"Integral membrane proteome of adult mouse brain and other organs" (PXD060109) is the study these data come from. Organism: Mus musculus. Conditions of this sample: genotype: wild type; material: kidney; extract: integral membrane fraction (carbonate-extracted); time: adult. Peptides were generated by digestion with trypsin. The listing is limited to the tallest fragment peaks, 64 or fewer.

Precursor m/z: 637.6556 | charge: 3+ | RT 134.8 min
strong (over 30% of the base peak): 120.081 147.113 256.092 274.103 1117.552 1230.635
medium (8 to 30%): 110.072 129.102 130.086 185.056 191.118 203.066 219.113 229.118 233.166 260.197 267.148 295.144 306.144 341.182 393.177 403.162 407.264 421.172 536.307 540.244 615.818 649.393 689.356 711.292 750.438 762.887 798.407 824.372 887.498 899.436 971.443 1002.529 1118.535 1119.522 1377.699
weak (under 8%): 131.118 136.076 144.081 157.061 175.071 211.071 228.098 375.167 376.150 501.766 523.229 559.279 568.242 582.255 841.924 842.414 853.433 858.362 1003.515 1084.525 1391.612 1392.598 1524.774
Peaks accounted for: H immonium = 110.072, F immonium = 120.081, y1-H2O = 129.102, y1-NH3 = 130.086, y1 = 147.113, internal N[Deamidated]S-CO = 175.071, internal N[Deamidated]S-H2O = 185.056, internal AF-CO = 191.118, internal N[Deamidated]S = 203.066, internal AF = 219.113, b2 = 229.118, internal N[Deamidated]SA-H2O = 256.092, y2 = 260.197, internal FF-CO = 267.148, internal N[Deamidated]SA = 274.103, internal FF = 295.144, internal SAF = 306.144, y3 = 407.264, internal N[Deamidated]SAF = 421.172, y8^2 = 501.766, y4 = 536.307, y9^2 = 559.279, y10^2 = 615.818, y5 = 649.393, y11^2 = 689.356, y6 = 750.438, y12^2 = 762.887, y13^2 = 798.407, y14^2 = 841.924, y7 = 887.498, y15^2 = 899.436, y8 = 1002.529, y9 = 1117.552, y10 = 1230.635, y11 = 1377.699, y12 = 1524.774
Plausible peptides:
1. IN[Deamidated]SAFFLDDHTLEFLK 0.99
Error: -0.6 ppm; Intensity explained: 74%; Backbone bonds with an ion: 15 of 15; From protein: Collectrin (Cltrn, Q9ESG4); Protein's organism: Mus musculus; Neutral mass: 1909.945 Da